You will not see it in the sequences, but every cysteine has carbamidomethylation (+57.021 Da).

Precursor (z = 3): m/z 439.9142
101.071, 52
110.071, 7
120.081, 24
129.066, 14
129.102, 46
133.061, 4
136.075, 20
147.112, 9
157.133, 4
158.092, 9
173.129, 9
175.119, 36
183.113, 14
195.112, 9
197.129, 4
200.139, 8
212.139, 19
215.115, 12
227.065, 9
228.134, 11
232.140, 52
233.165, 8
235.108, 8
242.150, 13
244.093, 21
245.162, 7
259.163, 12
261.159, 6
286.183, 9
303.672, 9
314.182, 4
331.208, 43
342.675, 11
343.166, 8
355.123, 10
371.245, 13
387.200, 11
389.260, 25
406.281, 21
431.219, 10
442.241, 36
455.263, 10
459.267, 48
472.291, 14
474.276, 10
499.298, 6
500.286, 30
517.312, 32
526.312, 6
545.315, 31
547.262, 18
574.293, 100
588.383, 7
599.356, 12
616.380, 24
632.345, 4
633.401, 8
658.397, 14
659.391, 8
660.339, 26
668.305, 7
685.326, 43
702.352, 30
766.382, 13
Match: KFIQVQDQVGR - 99%
Intensity explained: 61%
Cleavages seen: 7 of 10
Measured neutral mass: 1316.721 Da
Order not fixed by the main ion series: K1-Q4
Peak identities: imm Q at 101.071, imm F at 120.081, y1-NH3 at 158.092, y1 at 175.119, int QV-CO at 200.139, y2-NH3 at 215.115, int QV at 228.134, y2 at 232.140, int FI-CO at 233.165, int IQ at 242.150, int QD at 244.093, b4^2 at 259.163, int FI at 261.159, y3-NH3 at 314.182, y3 at 331.208, y6-H2O^2 at 342.675, y6-NH3^2 at 343.166, b3-H2O at 371.245, y4-NH3 at 442.241, y4 at 459.267, b4-H2O at 499.298, b4-NH3 at 500.286, b4 at 517.312, y5 at 574.293, a5 at 588.383, b5-NH3 at 599.356, b5 at 616.380, y6-NH3 at 685.326, y6 at 702.352

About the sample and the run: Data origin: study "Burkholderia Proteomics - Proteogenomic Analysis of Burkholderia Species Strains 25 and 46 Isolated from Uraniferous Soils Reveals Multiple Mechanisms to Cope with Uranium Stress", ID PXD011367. Sample source (organism): Burkholderia sp. H5.7(2011). The sample: strain: SRS-46; genome: SAMN08567954; material: cells; treatment: uranyl nitrate; dose: 1000 µM uranium; time: 1 day; medium: 4 M medium with 0.04% yeast extract. Digestion of the proteins employed trypsin. For these measurements the instrument was Q Exactive.